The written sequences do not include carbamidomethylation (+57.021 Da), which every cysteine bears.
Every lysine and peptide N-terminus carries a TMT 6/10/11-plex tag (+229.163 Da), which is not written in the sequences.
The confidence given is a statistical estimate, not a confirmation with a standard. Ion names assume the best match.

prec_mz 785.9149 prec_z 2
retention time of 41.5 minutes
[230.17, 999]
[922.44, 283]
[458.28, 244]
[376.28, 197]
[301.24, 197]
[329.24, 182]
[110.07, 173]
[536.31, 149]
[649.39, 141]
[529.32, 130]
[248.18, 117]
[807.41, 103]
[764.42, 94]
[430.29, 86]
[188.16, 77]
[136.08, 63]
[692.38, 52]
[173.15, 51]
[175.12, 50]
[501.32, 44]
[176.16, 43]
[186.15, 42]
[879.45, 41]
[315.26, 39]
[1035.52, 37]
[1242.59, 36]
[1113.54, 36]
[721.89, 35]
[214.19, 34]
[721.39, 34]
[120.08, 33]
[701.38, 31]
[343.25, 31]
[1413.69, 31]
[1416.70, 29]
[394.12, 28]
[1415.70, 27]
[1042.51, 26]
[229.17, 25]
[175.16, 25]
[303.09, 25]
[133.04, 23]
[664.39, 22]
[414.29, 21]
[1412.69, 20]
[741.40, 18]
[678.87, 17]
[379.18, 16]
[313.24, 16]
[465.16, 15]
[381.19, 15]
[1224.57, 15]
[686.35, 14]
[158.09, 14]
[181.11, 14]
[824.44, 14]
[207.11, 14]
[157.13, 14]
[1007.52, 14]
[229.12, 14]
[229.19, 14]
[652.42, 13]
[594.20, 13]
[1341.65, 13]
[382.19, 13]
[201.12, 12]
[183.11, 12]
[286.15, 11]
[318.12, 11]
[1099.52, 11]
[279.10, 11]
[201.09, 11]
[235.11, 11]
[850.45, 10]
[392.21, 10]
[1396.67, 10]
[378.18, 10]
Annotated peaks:
133.04,immonium C(cam)
136.08,immonium Y
201.09,int EA
201.12,int DI-CO
207.11,int AY-CO
229.12,int DI
230.17,whole tag
235.11,int AY
279.10,int YD
301.24,a1
329.24,b1
376.28,y1
394.12,int YDD
430.29,a2
458.28,b2
465.16,int AYDD
501.32,a3
529.32,b3
536.31,y2
649.39,y3
664.39,a4
692.38,b4
764.42,y4
807.41,b5
879.45,y5
922.44,b6
1007.52,a7
1035.52,b7
1042.51,y6
1113.54,y7
1224.57,y8-H2O
1242.59,y8
Hits:
1. VEAYDDICK - very high
Monoisotopic mass: 1569.8114 Da | Precursor mass error: +2.4 ppm | Explained intensity: 72% | Observed mass: 1569.815 Da

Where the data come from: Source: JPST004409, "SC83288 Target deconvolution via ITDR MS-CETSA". Material from Plasmodium falciparum was analysed. The sample: run type: fraction series; material: live cells; treatment: SC83288 dose series and vehicle (DMSO); thermal challenge temperature: 37 °C; TMT channels: 10-point SC83288 concentration range and DMSO; fraction: 8. The peptides result from digestion with trypsin. How were the spectra acquired? On Q Exactive, using HCD.